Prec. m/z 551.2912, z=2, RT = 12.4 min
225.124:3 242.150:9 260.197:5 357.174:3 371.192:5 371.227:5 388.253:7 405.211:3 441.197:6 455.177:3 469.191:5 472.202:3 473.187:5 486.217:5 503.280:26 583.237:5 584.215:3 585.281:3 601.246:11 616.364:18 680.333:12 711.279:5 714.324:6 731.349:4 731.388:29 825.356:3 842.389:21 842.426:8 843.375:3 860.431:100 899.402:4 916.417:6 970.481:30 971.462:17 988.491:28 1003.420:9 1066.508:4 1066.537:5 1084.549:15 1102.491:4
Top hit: LQEDIDQIK
Match confidence: 99%
Precursor error: -3.2 ppm
Intensity explained: 76%
Backbone bonds with an ion: 7 of 8
From protein: Uncharacterized protein (Amuc_1230, B2URH0)
Protein positions: 144-152
Measured neutral mass: 1100.568 Da
Order not fixed by the main ion series: I8-K9
Peak annotations:
b2-NH3+: 225.124
b2+: 242.150
y2+: 260.197
internal IDQ: 357.174
b3+: 371.192
y3-NH3+: 371.227
y3+: 388.253
b4-NH3+: 469.191
internal DIDQ: 472.202
internal EDID: 473.187
b4+: 486.217
y4+: 503.280
y5+: 616.364
b6+: 714.324
y6+: 731.388
b7-NH3+: 825.356
b7+: 842.389
y7-H2O+: 842.426
y7+: 860.431
y8-H2O+: 970.481
y8-NH3+: 971.462
y8+: 988.491

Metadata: Origin (species): Akkermansia muciniphila ATCC BAA-835. Experimental condition: strain: ATCC BAA-835; treatment: monoculture; medium: BHI base medium; material: cell pellet; time: 24 h. Protein digestion was performed with trypsin. The mass spectrometer used for acquisition was timsTOF Pro.